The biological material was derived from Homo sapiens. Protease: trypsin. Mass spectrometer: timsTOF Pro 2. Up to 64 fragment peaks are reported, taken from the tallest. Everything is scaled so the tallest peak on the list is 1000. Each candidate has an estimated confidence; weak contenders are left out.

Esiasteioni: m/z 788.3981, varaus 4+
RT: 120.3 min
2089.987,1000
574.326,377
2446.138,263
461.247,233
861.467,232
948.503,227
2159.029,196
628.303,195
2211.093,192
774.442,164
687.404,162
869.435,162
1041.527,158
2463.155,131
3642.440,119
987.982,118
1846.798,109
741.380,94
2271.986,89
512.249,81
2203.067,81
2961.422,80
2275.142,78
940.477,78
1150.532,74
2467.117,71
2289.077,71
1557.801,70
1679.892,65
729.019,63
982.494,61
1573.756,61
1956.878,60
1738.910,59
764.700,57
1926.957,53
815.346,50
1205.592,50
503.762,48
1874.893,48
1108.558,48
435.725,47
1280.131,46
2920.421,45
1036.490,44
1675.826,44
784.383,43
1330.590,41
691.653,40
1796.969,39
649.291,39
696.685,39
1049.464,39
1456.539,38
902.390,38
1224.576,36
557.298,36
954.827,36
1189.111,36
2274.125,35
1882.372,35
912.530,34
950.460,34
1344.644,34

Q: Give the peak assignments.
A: 461.247 -> y4+; 574.326 -> y5+; 687.404 -> y6+; 774.442 -> y7+; 861.467 -> y8+; 948.503 -> y9+; 1675.826 -> y15+; 2211.093 -> y20+; 1205.592 -> y22++; 628.303 -> b5+; 741.380 -> b6+; 869.435 -> b7+; 940.477 -> b8+; 1041.527 -> b9+; 987.982 -> b17++; 2089.987 -> b18+; 2203.067 -> b19+; 557.298 -> y5-NH3+; 1344.644 -> b12-H2O+; 1036.490 -> b18-H2O++; 2446.138 -> b22-H2O+; 1280.131 -> b23-H2O++

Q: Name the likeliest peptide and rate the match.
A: RQVEDLQATFSSIHSFQDLSSSILAQSR
Reliability: secure, 99%

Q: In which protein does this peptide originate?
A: Perilipin-3 (PLIN3, O60664), residues 364 to 391.

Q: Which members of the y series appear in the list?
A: y4, y5, y6, y7, y8, y9, y15, y20 and y22.